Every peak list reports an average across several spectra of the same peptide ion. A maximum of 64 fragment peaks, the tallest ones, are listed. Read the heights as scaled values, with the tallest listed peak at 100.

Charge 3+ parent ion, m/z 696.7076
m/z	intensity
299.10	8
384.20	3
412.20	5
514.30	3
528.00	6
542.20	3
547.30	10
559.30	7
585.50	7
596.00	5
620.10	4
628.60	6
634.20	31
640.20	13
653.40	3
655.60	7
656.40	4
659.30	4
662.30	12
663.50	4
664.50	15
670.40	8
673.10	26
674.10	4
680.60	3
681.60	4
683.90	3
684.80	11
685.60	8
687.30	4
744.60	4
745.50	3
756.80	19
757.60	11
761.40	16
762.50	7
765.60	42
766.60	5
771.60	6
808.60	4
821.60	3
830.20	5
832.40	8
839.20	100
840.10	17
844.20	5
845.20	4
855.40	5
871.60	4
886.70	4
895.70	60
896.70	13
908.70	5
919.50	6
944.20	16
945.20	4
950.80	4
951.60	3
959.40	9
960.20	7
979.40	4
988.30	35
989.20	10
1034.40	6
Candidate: IGQLFQGPGRDSAVDLSSLK
Confidence: 0.99
Matched intensity: 60%
Bonds covered: 13 of 19
Organism: Rattus norvegicus
Matched peaks:
299.10	8	b3+
384.20	3	none
412.20	5	b4+
514.30	3	none
528.00	6	none
542.20	3	b5-NH3+
547.30	10	y5+
559.30	7	b5+
585.50	7	none
596.00	5	none
620.10	4	none
628.60	6	none
634.20	31	none
640.20	13	y18+++
653.40	3	none
655.60	7	none
656.40	4	none
659.30	4	none
662.30	12	y6+
663.50	4	none
664.50	15	b13++
670.40	8	none
673.10	26	y13++
674.10	4	none
680.60	3	none
681.60	4	none
683.90	3	none
684.80	11	none
685.60	8	none
687.30	4	b6+
744.60	4	none
745.50	3	none
756.80	19	y15-NH3++ or y15-H2O++
757.60	11	none
761.40	16	y7+
762.50	7	y7+ isotope
765.60	42	y15++
766.60	5	none
771.60	6	none
808.60	4	none
821.60	3	none
830.20	5	none
832.40	8	y8+
839.20	100	y16++
840.10	17	none
844.20	5	none
845.20	4	none
855.40	5	none
871.60	4	none
886.70	4	none
895.70	60	y17++
896.70	13	none
908.70	5	none
919.50	6	y9+
944.20	16	none
945.20	4	none
950.80	4	none
951.60	3	none
959.40	9	y18++
960.20	7	none
979.40	4	none
988.30	35	y19++
989.20	10	none
1034.40	6	y10+

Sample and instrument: Sample: Rattus norvegicus. The method of fragmentation was CID. Fragment masses are of low resolution, good to about 0.5 m/z.